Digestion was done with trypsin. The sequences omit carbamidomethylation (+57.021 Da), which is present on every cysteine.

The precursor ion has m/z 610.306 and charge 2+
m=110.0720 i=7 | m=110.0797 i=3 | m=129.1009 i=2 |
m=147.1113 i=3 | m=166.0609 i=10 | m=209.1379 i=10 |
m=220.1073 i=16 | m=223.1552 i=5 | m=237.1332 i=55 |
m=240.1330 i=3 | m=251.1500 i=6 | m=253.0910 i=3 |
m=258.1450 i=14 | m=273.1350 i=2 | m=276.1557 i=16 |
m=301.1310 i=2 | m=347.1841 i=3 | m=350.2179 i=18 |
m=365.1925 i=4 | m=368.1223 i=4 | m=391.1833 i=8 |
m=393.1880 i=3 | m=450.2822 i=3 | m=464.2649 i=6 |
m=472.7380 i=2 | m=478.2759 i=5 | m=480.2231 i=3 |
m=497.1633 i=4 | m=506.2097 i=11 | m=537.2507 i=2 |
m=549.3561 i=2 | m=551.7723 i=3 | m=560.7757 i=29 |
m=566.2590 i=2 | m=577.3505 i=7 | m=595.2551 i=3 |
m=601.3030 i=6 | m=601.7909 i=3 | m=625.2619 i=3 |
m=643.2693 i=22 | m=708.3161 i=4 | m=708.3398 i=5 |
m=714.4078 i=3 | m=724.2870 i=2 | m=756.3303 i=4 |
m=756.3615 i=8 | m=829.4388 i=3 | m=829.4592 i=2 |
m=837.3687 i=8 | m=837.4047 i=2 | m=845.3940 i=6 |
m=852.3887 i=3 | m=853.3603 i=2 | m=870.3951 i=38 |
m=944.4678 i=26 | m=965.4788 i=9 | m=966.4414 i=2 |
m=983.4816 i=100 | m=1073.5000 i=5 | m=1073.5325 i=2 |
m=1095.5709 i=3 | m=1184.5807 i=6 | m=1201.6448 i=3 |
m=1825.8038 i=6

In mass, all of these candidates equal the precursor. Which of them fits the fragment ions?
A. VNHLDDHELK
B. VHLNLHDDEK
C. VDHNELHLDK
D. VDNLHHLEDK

VHLNLHDDEK, candidate B.

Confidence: 99%
Annotated peaks: 110.0720 is immonium H | 129.1009 is y1-H2O | 147.1113 is y1 | 209.1379 is a2 | 223.1552 is internal-HL-CO | 237.1332 is b2 | 251.1500 is internal-HL | 258.1450 is y2-H2O | 276.1557 is y2 | 350.2179 is b3 | 365.1925 is internal-HLN | 368.1223 is internal-HDD | 391.1833 is y3 | 464.2649 is b4 | 472.7380 is b8^2 | 478.2759 is internal-HLNL | 480.2231 is internal-NLHD | 497.1633 is internal-HDDE | 506.2097 is y4 | 537.2507 is b9^2 | 549.3561 is a5 | 551.7723 is y9-H2O^2 | 560.7757 is y9^2 | 577.3505 is b5 | 601.3030 is parent-H2O^2 | 601.7909 is parent-NH3^2 | 625.2619 is y5-H2O | 643.2693 is y5 | 714.4078 is b6 | 756.3615 is y6 | 829.4388 is b7 | 852.3887 is y7-H2O | 853.3603 is y7-NH3 | 870.3951 is y7 | 944.4678 is b8 | 965.4788 is y8-H2O | 966.4414 is y8-NH3 | 983.4816 is y8 | 1073.5000 is b9